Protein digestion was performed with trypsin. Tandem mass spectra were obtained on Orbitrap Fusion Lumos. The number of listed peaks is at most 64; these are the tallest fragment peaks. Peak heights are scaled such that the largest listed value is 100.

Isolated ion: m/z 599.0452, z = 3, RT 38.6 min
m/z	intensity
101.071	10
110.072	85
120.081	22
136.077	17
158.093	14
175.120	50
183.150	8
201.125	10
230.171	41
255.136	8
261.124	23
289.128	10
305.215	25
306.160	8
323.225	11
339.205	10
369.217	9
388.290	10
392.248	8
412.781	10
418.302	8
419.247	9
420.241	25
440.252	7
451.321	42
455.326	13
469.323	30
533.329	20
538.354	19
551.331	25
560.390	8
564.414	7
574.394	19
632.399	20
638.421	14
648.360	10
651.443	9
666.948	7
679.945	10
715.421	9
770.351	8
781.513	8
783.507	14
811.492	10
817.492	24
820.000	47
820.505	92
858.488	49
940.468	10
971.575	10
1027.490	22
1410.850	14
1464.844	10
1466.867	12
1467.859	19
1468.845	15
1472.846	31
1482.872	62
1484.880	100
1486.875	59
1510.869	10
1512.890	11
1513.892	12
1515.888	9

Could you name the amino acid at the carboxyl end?
Arginine (R)

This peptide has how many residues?
10 residues.

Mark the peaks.
175.120: y_1 +R | 306.160: y_2 +M | 419.247: y_3 +I | 648.360: y_5 +QT | 858.488: y_7 +PL | 971.575: y_8 +L | 392.248: b_1 +[+304.2071]-S | 412.781: b_2^2 +K[+304.2071] | 469.323: b_3^2 +L | 574.394: b_5^2 +PL | 638.421: b_6^2 +Q | 158.093: y_1-NH3 | 289.128: y_2-NH3 | 679.945: b_7-H2O^2 | 101.071: Imm-Q | 305.215: whole tag

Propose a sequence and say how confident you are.
[+304.2071]-SK[+304.2071]LPLQTIMR (99%)

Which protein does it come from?
Protein HID1 (Hid1, Q8R1F6), residues 690 to 699 (not unique: other genes encoding it, 1).